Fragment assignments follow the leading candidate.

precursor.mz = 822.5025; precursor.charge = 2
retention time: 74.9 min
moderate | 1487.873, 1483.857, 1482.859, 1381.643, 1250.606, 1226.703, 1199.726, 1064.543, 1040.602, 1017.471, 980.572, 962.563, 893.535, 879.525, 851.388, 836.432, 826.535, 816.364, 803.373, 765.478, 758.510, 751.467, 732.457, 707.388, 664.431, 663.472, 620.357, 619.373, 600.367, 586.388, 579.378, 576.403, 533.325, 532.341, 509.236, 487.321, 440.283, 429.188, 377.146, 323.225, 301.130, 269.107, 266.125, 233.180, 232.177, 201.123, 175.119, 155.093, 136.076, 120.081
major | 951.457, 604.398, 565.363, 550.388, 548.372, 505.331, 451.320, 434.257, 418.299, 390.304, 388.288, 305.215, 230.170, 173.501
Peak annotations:
immonium F: 120.081
intact tag: 305.215
a(1): 390.304
b(1): 418.299
y(1): 451.320
b(2)-H2O: 487.321
b(2): 505.331
y(2): 565.363
a(3): 576.403
b(3)-H2O: 586.388
b(3): 604.398
y(3): 664.431
b(4): 751.467
y(4): 765.478
b(5): 879.525
y(5): 893.535
b(6)-H2O: 962.563
b(6): 980.572
y(6): 1040.602
y(8): 1226.703
Proposed peptide: [TMTpro]-LSVFQTVNK[TMTpro]
Posterior probability: 0.99
Other contenders: none
Modified residues: a TMTpro tag on the N-terminus and a TMTpro tag on K9 | Error: +0.1 ppm | Matched intensity: 40% | Cleavages seen: 8 of 8 | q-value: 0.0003 | Source protein: Monocarboxylate transporter 1 (Slc16a1, P53987) | Residues: 236-244 | Order taken from the database: none

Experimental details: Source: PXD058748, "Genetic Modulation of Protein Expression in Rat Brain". The specimen is from Rattus norvegicus. The peptides result from digestion with trypsin. The peptide ions were fragmented by HCD; the mass spectrometer was Orbitrap Fusion.